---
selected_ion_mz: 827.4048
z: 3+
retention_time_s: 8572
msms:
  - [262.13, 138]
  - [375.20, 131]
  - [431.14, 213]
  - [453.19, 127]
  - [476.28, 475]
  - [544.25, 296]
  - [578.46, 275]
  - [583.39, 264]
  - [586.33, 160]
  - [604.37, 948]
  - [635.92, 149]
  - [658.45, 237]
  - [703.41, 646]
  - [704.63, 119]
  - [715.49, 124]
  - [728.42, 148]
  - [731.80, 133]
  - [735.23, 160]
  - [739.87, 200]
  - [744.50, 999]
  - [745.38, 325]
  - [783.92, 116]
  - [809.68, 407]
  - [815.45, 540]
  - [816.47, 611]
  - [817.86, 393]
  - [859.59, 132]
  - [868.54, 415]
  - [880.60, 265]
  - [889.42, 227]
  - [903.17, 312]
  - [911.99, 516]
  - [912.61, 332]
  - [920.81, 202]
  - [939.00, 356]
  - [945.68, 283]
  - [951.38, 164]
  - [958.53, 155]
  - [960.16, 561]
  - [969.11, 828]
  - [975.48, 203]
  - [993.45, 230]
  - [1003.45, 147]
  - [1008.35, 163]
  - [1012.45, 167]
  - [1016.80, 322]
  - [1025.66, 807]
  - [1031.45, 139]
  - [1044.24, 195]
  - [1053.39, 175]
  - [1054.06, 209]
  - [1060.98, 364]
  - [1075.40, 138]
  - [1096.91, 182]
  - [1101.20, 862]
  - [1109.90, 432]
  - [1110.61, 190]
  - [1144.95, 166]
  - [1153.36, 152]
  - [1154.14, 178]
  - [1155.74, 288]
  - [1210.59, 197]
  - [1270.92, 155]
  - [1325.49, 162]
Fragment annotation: y2 at 262.13, y3 at 375.20, b4 at 431.14, y4 at 476.28, b5 at 544.25, y10^2 at 578.46, y5-H2O at 586.33, y5 at 604.37, y11^2 at 635.92, b6 at 658.45, y6 at 703.41, b7-NH3 at 728.42, y13^2 at 744.50, y7 at 816.47, y14^2 at 817.86, y15-H2O^2 at 859.59, y15^2 at 868.54, b16-H2O^2 at 880.60, b16^2 at 889.42, y16^2 at 911.99, b17^2 at 939.00, y8 at 945.68, y17^2 at 969.11, b9-H2O at 975.48, b9 at 993.45, b18^2 at 1003.45, y18^2 at 1025.66, b19^2 at 1053.39, y19^2 at 1075.40, b20-H2O^2 at 1101.20, b20^2 at 1109.90, y10 at 1155.74, b11 at 1210.59, b12 at 1325.49
Top candidate: DSEVLNSTFGC[Carbamidomethyl]DPLEIVQTISR
ID confidence: confident, 99%
Molecular formula: C105H170N28O39S | Mass error: +1.0 ppm | Intensity explained: 65% | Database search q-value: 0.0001 | Source protein: Uncharacterized protein (NWMN_1739, A0A0H3KDJ8) | Residues: 63-84 | Protein's organism: Staphylococcus aureus | Precursor neutral mass: 2479.193 Da | Order not fixed by the main ion series: D1-E3, G10-C11, P13-L14, S21-R22

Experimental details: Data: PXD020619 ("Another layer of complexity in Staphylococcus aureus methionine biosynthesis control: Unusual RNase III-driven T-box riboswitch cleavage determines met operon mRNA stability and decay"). The sample was taken from Staphylococcus aureus subsp. aureus str. Newman. Digestion was done with trypsin. Fragmentation was done with CID. Fragment m/z values are accurate only to about 0.5.